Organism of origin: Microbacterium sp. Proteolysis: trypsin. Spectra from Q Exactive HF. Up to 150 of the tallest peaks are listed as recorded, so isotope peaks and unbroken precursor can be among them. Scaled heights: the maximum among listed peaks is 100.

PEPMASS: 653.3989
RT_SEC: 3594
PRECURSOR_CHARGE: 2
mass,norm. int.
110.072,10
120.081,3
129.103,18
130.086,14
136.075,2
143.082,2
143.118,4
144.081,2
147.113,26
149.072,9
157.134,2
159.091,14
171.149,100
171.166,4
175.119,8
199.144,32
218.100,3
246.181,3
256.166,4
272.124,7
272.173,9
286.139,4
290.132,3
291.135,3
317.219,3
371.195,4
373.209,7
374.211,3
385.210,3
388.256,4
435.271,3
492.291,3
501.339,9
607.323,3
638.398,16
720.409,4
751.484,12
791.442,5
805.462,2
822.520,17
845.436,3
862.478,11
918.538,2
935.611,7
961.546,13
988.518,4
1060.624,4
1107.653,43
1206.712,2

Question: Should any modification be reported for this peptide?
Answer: Nope.

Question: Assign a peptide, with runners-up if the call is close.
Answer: VVGDLALHLAAVK (confident, 99%)

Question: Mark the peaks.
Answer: a2 171.149, y11 1107.653, b2 199.144, y1 147.113, y1-18 129.103, y8 822.520, y6 638.398, y1-17 130.086, y7 751.484, immonium H 110.072, y5 501.339, int(VGD) 272.124, y9 935.611, b11 1060.624, y4 388.256, int(GDL) 286.139, b4 371.195, b3 256.166, y3 317.219, int(VGDL) 385.210, int(LALH) 435.271, y2 246.181, b8 805.462, y12 1206.712, b9 918.538, int(AA) 143.082

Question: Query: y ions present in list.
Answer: y1, y2, y3, y4, y5, y6, y7, y8, y9, y11 and y12.